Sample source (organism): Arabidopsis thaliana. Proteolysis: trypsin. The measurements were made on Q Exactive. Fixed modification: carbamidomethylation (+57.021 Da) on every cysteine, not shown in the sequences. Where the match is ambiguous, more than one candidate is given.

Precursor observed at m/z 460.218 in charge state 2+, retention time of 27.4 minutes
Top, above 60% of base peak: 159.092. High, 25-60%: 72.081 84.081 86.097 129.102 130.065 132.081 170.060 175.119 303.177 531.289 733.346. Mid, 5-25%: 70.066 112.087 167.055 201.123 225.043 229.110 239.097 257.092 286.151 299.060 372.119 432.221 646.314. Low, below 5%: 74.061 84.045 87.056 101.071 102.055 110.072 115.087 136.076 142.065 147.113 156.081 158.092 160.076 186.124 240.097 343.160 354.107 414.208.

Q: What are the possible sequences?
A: WSDVEQR
Probability: 0.99

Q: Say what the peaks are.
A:
m/z 72.081: imm V
m/z 84.045: imm E-H2O
m/z 101.071: imm Q
m/z 102.055: imm E
m/z 112.087: imm R-NH3
m/z 158.092: y(1)-NH3
m/z 159.092: imm W
m/z 175.119: y(1)
m/z 286.151: y(2)-NH3
m/z 303.177: y(2)
m/z 414.208: y(3)-H2O
m/z 432.221: y(3)
m/z 531.289: y(4)
m/z 646.314: y(5)
m/z 733.346: y(6)

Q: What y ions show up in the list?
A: y1, y2, y3, y4, y5 and y6.